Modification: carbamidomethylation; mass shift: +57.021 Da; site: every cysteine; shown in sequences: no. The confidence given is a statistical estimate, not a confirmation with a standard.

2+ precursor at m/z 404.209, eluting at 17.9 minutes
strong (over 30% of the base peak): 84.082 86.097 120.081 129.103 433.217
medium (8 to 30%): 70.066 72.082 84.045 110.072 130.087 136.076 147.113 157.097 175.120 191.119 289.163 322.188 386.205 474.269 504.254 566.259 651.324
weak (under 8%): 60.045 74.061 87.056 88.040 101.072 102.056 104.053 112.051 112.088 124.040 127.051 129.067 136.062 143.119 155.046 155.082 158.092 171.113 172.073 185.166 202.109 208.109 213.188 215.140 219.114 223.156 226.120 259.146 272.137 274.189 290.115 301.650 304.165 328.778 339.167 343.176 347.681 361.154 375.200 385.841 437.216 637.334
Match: GVFAGNSR - fairly confident, 95%
Modified residues: none
Molecular formula: C34H54N12O11
Intensity explained: 50%
Cleavages seen: 4 of 7
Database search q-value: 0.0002
From protein: Protoporphyrinogen oxidase (PPOX, P50336)
Residues: 169-176
Species: Homo sapiens
Neutral mass: 806.403 Da
Explained peaks: a2 (129.103), F immonium (120.081), y4 (433.217), y5 (504.254), V immonium (72.082), y1 (175.120), y6 (651.324), internal-FA-CO (191.119), b2 (157.097), b3 (304.165), internal-GN (172.073), R-NH3 immonium (112.088), internal-FA (219.114), y1-NH3 (158.092), internal-AG-CO (101.072), internal-AG (129.067), y4-H2O 2+ (208.109), N immonium (87.056), S immonium (60.045), b4 (375.200)

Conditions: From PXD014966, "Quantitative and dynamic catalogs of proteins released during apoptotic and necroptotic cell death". Material from Homo sapiens was analysed. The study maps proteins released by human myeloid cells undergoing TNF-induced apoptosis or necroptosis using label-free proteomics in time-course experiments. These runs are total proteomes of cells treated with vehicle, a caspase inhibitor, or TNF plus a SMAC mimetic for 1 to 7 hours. Sample conditions: treatment: vehicle (DMSO); time: 7 h; method: label-free. The digesting enzyme was trypsin. Fragmentation by HCD.